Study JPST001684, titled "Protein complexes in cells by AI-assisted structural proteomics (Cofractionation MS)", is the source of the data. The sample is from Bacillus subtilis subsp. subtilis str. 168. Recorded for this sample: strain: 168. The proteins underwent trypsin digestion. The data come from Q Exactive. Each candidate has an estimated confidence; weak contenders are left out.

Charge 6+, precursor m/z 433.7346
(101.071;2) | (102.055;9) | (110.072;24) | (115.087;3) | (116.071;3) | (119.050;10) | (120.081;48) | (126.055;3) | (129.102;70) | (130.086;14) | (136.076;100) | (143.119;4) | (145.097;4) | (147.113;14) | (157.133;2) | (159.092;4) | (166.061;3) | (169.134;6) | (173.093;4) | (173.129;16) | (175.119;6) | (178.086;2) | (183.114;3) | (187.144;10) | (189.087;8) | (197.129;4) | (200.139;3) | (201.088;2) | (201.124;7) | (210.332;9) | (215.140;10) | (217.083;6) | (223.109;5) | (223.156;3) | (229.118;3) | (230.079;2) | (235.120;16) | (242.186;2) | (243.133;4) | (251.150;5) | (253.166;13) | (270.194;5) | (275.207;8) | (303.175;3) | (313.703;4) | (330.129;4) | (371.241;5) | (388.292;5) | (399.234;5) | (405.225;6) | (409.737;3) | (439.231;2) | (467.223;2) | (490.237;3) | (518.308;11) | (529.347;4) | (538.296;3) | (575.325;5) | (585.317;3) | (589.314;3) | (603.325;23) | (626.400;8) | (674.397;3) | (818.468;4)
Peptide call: IREFGVYSELHPHTLTAEEIKK (90%)
Calculated monoisotopic mass: 2596.3649 Da
Error: -0.4 ppm
Share of listed intensity explained: 74%
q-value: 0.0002
Species: Bacillus subtilis
Precursor neutral mass: 2596.364 Da
Residues the ladder does not order: I1-R2, F4-G5, V6-L15, T16-E19
Peak identities:
(101.071;2) "unknown" | (102.055;9) "imm(E)" | (110.072;24) "imm(H)" | (115.087;3) "unknown" | (116.071;3) "unknown" | (119.050;10) "unknown" | (120.081;48) "imm(F)" | (126.055;3) "unknown" | (129.102;70) "y1-H2O" | (130.086;14) "y1-NH3" | (136.076;100) "imm(Y)" | (143.119;4) "unknown" | (145.097;4) "int(TA-CO)" | (147.113;14) "y1" | (157.133;2) "unknown" | (159.092;4) "unknown" | (166.061;3) "unknown" | (169.134;6) "unknown" | (173.093;4) "int(TA)" | (173.129;16) "unknown" | (175.119;6) "unknown" | (178.086;2) "unknown" | (183.114;3) "unknown" | (187.144;10) "int(TL-CO)" | (189.087;8) "int(SE-CO)" | (197.129;4) "int(TL-H2O)" | (200.139;3) "unknown" | (201.088;2) "int(AE)" | (201.124;7) "unknown" | (210.332;9) "unknown" | (215.140;10) "int(TL)" | (217.083;6) "int(SE)" | (223.109;5) "unknown" | (223.156;3) "int(LH-CO)" | (229.118;3) "unknown" | (230.079;2) "unknown" | (235.120;16) "int(HP)" | (242.186;2) "int(IK)" | (243.133;4) "int(EL)" | (251.150;5) "int(LH)" | (253.166;13) "b2-NH3" | (270.194;5) "b2" | (275.207;8) "y2" | (303.175;3) "unknown" | (313.703;4) "unknown" | (330.129;4) "int(AEE)" | (371.241;5) "a3" | (388.292;5) "y3" | (399.234;5) "b3" | (405.225;6) "unknown" | (409.737;3) "y7++" | (439.231;2) "unknown" | (467.223;2) "int(SELH)" | (490.237;3) "unknown" | (518.308;11) "unknown" | (529.347;4) "unknown" | (538.296;3) "unknown" | (575.325;5) "unknown" | (585.317;3) "b5-H2O" | (589.314;3) "unknown" | (603.325;23) "b5" | (626.400;8) "unknown" | (674.397;3) "unknown" | (818.468;4) "y7"